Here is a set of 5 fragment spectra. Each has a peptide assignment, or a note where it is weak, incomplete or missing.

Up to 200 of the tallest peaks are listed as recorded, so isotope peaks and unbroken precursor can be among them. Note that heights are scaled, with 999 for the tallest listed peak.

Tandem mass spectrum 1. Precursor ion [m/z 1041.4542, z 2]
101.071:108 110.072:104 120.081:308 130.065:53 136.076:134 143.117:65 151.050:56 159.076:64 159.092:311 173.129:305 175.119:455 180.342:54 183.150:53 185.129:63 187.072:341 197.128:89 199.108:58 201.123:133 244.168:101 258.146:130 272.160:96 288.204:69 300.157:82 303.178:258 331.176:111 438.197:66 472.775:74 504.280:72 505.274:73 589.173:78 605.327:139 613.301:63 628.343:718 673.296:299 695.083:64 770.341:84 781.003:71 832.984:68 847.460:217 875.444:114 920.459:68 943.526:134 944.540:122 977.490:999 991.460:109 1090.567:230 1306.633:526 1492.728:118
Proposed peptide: DDGDGEWSELGSEVTSELR via the M+1 peak [99%]
Formula: C85H129N23O38 | Bonds covered: 9 of 18 | Source protein: Uncharacterized protein (Tb07.22O10.860, Q57XK9) | Residues whose order the peaks leave open: D1-E6, S8-E9, S12-V14, S16-E17
Explained peaks: y1 (175.119); y2 (288.204); y4 (504.280); y5 (605.327); y8 (920.459); y9 (977.490); y10 (1090.567); y12 (1306.633); y13 (1492.728); b6 (589.173); int. LGS (258.146); int. ELG (300.157); W immonium (159.092)

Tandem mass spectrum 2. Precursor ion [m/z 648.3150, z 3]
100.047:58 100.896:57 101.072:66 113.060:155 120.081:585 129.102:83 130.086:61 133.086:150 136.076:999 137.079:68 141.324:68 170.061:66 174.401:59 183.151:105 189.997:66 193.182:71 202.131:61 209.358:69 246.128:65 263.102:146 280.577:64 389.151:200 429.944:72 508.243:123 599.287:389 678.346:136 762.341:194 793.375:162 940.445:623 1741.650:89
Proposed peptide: C(cam)LDPIYQIFDAVMTEK [90%]
Formula: C87H135N19O27S2 | Bonds covered: 7 of 15 | Source protein: Elongation factor 2 (Tb10.70.2650, Q38BE4) | Residues whose order the peaks leave open: C1-D3, P4-I5, Q7-I8, A11-V12, M13-K16
Explained peaks: y4 (508.243); y6 (678.346); y7 (793.375); y8 (940.445); b3 (389.151); b5 (599.287); b6 (762.341); y1-H2O (129.102); y1-NH3 (130.086); a2 (246.128); int. FD (263.102); Q immonium (101.072); F immonium (120.081); Y immonium (136.076); Y immonium M+1 (137.079)

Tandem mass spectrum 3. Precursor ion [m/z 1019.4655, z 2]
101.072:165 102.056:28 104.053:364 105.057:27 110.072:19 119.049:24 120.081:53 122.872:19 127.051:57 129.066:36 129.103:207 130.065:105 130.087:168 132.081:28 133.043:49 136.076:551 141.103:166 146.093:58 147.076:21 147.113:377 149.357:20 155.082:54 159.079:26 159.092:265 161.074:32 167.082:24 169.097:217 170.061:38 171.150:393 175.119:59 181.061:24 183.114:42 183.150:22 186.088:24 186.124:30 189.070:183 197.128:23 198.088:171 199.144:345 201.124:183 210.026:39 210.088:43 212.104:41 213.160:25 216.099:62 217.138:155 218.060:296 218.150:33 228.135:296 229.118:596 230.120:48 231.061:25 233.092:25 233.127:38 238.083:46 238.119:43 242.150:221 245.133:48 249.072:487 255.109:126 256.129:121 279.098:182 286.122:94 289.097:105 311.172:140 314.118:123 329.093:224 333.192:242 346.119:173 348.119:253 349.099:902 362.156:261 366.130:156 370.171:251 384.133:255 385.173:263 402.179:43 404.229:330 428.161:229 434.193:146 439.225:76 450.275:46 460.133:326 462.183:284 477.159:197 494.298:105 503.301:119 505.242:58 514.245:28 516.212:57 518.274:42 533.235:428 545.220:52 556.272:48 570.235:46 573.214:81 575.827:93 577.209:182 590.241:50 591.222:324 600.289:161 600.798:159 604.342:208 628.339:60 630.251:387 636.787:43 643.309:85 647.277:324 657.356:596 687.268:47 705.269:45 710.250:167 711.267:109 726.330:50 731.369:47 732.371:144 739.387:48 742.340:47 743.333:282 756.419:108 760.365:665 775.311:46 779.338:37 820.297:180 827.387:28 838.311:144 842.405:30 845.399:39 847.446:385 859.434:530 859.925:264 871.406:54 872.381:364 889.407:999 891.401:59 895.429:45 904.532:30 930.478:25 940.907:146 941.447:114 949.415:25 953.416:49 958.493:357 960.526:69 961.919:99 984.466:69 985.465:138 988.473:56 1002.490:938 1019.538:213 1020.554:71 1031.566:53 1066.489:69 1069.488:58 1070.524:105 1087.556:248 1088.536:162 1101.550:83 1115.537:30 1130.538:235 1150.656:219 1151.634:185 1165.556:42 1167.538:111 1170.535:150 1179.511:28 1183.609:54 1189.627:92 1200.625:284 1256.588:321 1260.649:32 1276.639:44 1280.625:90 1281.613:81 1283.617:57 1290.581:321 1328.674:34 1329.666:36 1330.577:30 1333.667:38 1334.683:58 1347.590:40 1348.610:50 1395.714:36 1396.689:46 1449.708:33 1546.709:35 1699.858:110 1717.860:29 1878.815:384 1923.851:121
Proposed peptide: VVPGTNYNLEIQC(cam)GMIDD [90%]
Formula: C86H136N22O31S2 | Bonds covered: 7 of 17 | Source protein: Sodium stibogluconate resistance protein (Tb07.27E10.660, Q57ZF5) | Residues whose order the peaks leave open: P3-Y7, N8-L9, E10-I11, C13-M15
Explained peaks: y2 (249.072); y3 (362.156); y6 (710.250); y7 (838.311); b2 (199.144); b7 (731.369); b9 (958.493); b11 (1200.625); b12 (1328.674); y2-H2O (231.061); y7-H2O (820.297); b10-NH3 (1070.524); b11-NH3 (1183.609); a2 (171.150); Q immonium (101.072); E immonium (102.056); M immonium (104.053); C(cam) immonium (133.043); Y immonium (136.076); M immonium M+1 (105.057)

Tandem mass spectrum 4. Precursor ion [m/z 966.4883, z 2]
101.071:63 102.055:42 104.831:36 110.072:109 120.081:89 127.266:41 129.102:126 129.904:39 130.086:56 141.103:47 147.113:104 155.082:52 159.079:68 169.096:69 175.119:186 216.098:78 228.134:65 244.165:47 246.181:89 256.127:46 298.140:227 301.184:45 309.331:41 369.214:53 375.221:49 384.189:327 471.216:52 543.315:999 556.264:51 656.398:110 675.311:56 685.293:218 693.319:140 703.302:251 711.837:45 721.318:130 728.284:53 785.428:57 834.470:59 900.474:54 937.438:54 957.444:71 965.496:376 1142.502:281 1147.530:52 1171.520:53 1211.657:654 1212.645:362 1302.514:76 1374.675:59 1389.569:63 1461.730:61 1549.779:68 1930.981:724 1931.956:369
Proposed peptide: PGTQSSYPTLDELPAEVK [90%]
Formula: C85H134N20O31 | Bonds covered: 12 of 17 | Source protein: Ribokinase (Tb11.03.0090, Q387E8) | Residues whose order the peaks leave open: P1-G2, S6-Y7, P8-L10, P14-A15
Explained peaks: y1 (147.113); y2 (246.181); y3 (375.221); y5 (543.315); y6 (656.398); y7 (785.428); y8 (900.474); y11 (1211.657); y13 (1461.730); b2 (155.082); b3 (256.127); b4 (384.189); b5 (471.216); b7 (721.318); b11 (1147.530); y1-H2O (129.102); y1-NH3 (130.086); b7-H2O (703.302); a3 (228.134); a7 (693.319); p (1931.956); int. PA-CO (141.103); int. PA (169.096); int. QS (216.098); int. PAE (298.140); int. PTLDE (556.264); Q immonium (101.071); E immonium (102.055)

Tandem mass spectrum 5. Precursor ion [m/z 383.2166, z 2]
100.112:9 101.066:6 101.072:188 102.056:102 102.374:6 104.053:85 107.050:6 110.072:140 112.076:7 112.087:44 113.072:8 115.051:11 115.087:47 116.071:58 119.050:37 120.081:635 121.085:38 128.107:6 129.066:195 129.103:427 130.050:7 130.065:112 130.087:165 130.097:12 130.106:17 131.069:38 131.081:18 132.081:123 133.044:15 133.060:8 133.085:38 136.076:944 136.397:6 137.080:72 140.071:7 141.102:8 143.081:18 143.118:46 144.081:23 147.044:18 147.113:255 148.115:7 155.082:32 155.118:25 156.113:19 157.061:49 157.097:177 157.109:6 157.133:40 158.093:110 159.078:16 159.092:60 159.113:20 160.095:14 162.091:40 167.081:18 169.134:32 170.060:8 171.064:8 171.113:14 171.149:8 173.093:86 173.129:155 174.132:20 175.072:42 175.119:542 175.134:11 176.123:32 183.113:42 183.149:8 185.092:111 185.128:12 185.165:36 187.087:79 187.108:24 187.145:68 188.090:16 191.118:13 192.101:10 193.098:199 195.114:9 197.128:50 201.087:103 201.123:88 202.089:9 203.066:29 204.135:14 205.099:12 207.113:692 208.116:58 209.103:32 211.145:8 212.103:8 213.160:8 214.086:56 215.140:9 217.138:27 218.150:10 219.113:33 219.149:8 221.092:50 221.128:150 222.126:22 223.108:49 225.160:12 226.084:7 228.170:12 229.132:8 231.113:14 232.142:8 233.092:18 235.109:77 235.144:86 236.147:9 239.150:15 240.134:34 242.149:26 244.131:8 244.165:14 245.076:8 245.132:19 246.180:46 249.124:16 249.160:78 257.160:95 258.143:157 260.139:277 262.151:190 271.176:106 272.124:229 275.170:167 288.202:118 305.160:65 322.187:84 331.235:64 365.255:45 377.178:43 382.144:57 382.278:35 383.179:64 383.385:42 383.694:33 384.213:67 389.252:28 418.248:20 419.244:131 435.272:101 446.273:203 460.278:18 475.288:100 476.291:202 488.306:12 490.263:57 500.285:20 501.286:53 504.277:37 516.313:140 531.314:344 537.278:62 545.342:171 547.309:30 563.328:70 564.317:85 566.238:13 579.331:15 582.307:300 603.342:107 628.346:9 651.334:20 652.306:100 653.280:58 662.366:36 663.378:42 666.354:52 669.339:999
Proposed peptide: TFGALGAK via the M+1 peak [60%] or VSASVFR [5%]
Another sequence also explains some of the peaks.
Explained peaks under the best match: y1 (147.113); y2 (218.150); y3 (275.170); y6 (516.313); y7 (663.378); b2 (249.124); b4 (377.178); b5 (490.263); y1-H2O (129.103); y1-NH3 (130.087); y2-NH3 (201.123); y3-H2O (257.160); y3-NH3 (258.143); b2-H2O (231.113); a2 (221.128); F immonium (120.081); F immonium M+1 (121.085); y1 M+1 (148.115)

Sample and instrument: The sample was taken from Trypanosoma brucei. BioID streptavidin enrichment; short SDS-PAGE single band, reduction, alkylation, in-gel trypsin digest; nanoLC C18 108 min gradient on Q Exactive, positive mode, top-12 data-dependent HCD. Enzymatic digestion was performed using trypsin. The measurements were made on Q Exactive. Fragment peaks have been charge-reduced to 1+ wherever their charge could be determined.